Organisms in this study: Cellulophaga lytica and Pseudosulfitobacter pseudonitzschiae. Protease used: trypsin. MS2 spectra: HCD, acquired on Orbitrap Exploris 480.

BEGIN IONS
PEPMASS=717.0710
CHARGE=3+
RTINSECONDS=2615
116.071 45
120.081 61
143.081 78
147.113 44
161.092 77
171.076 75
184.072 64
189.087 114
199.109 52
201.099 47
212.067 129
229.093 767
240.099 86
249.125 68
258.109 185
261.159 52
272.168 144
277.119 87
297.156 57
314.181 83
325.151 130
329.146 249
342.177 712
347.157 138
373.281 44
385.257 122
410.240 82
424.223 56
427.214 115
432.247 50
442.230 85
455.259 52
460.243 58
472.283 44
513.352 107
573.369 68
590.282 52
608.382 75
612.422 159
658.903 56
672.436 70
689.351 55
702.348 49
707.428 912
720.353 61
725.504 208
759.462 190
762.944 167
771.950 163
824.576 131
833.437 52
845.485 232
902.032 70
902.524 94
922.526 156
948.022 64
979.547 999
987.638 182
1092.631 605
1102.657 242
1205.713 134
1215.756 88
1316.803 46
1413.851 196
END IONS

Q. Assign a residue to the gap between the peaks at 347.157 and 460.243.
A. Here the gap is 113.086, a match for leucine or isoleucine (L/I) with its residue mass of 113.084.

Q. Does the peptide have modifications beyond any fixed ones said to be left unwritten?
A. Modifications to report: none.

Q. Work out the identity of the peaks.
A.
- 707.428: y12(2+)
- 329.146: b4-H2O
- 1102.657: y9
- 845.485: y14(2+)
- 725.504: y6
- 1413.851: y12
- 258.109: b3-H2O
- 987.638: y8
- 762.944: y13-H2O(2+)
- 771.950: y13(2+)
- 612.422: y5
- 347.157: b4
- 824.576: y7
- 385.257: y3
- 189.087: b2
- 513.352: y4
- 1215.756: y10
- 277.119: FE internal
- 442.230: b5-H2O
- 161.092: a2
- 608.382: y10(2+)
- 171.076: b2-H2O
- 902.032: y15(2+)
- 249.125: FE-CO internal
- 120.081: imm(F)
- 460.243: b5
- 658.903: y11(2+)
- 689.351: PTLDYV internal
- 261.159: LF internal
- 199.109: PT internal
- 590.282: PTLDY internal
- 432.247: a5
- 1316.803: y11

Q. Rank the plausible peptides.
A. STSALFEPTLDYVIVKIPR [firm, 99%]
Probably co-isolated: NNLLGYSVAEILK, charge 2, m/z 717.41; its peaks: y1 147.113, b2 229.093, b3 342.177, y3 373.281, b4 455.259, y7 759.462, y8 922.526, y9 979.547, y10 1092.631, y11 1205.713